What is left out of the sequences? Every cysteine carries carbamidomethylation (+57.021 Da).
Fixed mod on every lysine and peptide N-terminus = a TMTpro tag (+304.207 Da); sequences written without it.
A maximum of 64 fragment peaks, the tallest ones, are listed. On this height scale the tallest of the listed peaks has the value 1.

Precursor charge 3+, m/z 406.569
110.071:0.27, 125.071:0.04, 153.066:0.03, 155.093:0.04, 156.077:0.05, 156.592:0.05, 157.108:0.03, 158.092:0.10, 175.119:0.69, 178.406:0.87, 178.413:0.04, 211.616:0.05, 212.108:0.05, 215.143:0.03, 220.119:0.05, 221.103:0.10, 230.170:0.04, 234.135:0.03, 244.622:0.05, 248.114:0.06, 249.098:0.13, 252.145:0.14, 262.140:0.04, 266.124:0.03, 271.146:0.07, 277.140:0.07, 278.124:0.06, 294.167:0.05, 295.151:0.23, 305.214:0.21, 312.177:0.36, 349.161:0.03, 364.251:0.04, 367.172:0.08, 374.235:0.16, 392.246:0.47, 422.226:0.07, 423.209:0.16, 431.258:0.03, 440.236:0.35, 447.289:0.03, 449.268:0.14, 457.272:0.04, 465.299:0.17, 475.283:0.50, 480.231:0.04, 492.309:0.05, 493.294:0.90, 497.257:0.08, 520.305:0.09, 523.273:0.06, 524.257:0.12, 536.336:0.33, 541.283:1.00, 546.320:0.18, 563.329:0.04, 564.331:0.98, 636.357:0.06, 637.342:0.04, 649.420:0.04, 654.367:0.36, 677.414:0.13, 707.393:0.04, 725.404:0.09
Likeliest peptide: STALTQHR (almost certain, 99%)
Modified residues: only the fixed ones; Elemental formula: C45[13C]7H89N15[15N]2O16; Backbone bonds with an ion: 7 of 7; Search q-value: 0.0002
Fragment assignments: y1 (175.119) | y2 (312.177) | y2++ (156.592) | y3 (440.236) | y4 (541.283) | y4++ (271.146) | y5 (654.367) | y6 (725.404) | b1 (392.246) | b2 (493.294) | b3 (564.331) | b4 (677.414) | y1-H2O (157.108) | y1-NH3 (158.092) | y2-H2O (294.167) | y2-NH3 (295.151) | y3-H2O (422.226) | y3-NH3 (423.209) | y3-NH3++ (212.108) | y4-H2O (523.273) | y4-NH3 (524.257) | y4-H2O++ (262.140) | y5-H2O (636.357) | y5-NH3 (637.342) | y6-H2O (707.393) | b2-H2O (475.283) | b3-H2O (546.320) | a1 (364.251) | a2 (465.299) | a3 (536.336) | a4 (649.420) | int. QH (266.124) | int. TQH-H2O (349.161) | int. TQH (367.172) | immonium H (110.071) | tag ion (305.214)

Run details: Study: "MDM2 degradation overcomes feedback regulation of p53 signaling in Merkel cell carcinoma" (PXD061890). Sampled organism(s): Homo sapiens. The digestion used trypsin. Spectra from Orbitrap Fusion Lumos, fragmentation method HCD.